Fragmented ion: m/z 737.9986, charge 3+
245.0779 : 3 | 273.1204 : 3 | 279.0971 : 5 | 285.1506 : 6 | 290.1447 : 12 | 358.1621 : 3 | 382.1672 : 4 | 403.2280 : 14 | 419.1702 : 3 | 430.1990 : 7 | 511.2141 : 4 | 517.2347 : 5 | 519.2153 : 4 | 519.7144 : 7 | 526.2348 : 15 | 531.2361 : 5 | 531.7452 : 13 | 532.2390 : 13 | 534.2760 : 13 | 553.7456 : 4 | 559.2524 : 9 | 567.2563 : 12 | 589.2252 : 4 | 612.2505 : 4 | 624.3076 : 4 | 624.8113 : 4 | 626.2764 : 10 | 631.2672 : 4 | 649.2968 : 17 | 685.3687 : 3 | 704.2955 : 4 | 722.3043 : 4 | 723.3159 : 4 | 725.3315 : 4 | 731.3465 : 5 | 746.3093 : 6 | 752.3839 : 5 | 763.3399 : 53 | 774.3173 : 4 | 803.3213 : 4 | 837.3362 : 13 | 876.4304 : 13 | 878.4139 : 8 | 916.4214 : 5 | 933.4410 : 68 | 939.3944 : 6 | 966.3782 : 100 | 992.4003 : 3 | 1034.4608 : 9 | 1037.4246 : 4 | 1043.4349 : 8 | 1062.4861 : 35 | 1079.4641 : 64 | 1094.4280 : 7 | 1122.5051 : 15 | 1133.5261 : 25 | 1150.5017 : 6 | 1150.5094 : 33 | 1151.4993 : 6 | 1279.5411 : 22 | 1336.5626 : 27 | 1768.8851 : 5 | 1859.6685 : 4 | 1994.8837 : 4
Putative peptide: GTRDEYDELAEGLNDMLDR
ID confidence: 0.99
Chemical formula: C90H142N26O37S; Mass error: -0.5 ppm; Explained intensity: 75%; Bond coverage: 14 of 18; Protein match: histidine kinase (CCNA_02842, A0A0H3CAU7); Residues: 214-232; Precursor neutral mass: 2210.974 Da; Stretches of unproven order: G1-D4, D18-R19
Peak identities:
245.0779 : 3 int(DE) | 273.1204 : 3 y2-NH3 | 279.0971 : 5 int(YD) | 285.1506 : 6 ? | 290.1447 : 12 y2 | 358.1621 : 3 int(DEL) | 382.1672 : 4 y6 2+ | 403.2280 : 14 y3 | 419.1702 : 3 b7 2+ | 430.1990 : 7 b4 | 511.2141 : 4 ? | 517.2347 : 5 y4-NH3 | 519.2153 : 4 ? | 519.7144 : 7 ? | 526.2348 : 15 ? | 531.2361 : 5 b9-H2O 2+ | 531.7452 : 13 y9 2+ | 532.2390 : 13 ? | 534.2760 : 13 y4 | 553.7456 : 4 ? | 559.2524 : 9 b5 | 567.2563 : 12 y10 2+ | 589.2252 : 4 ? | 612.2505 : 4 ? | 624.3076 : 4 ? | 624.8113 : 4 ? | 626.2764 : 10 ? | 631.2672 : 4 b11-H2O 2+ | 649.2968 : 17 y5 | 685.3687 : 3 ? | 704.2955 : 4 b6-H2O | 722.3043 : 4 b6 | 723.3159 : 4 ? | 725.3315 : 4 b13 2+ | 731.3465 : 5 ? | 746.3093 : 6 y6-NH3 | 752.3839 : 5 ? | 763.3399 : 53 y6 | 774.3173 : 4 ? | 803.3213 : 4 ? | 837.3362 : 13 b7 | 876.4304 : 13 y7 | 878.4139 : 8 ? | 916.4214 : 5 y8-NH3 | 933.4410 : 68 y8 | 939.3944 : 6 ? | 966.3782 : 100 b8 | 992.4003 : 3 ? | 1034.4608 : 9 ? | 1037.4246 : 4 ? | 1043.4349 : 8 ? | 1062.4861 : 35 y9 | 1079.4641 : 64 b9 | 1094.4280 : 7 ? | 1122.5051 : 15 a10 | 1133.5261 : 25 y10 | 1150.5017 : 6 b10 | 1150.5094 : 33 ? | 1151.4993 : 6 b10 isotope | 1279.5411 : 22 b11 | 1336.5626 : 27 b12 | 1768.8851 : 5 ? | 1859.6685 : 4 ? | 1994.8837 : 4 ?

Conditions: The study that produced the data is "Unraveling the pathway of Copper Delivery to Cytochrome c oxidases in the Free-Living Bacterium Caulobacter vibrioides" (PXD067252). The sample material stems from Caulobacter vibrioides NA1000. Conditions of this sample: strain: NA1000; material: whole cells. Cleavage enzyme: trypsin. Acquisition instrument: timsTOF Pro.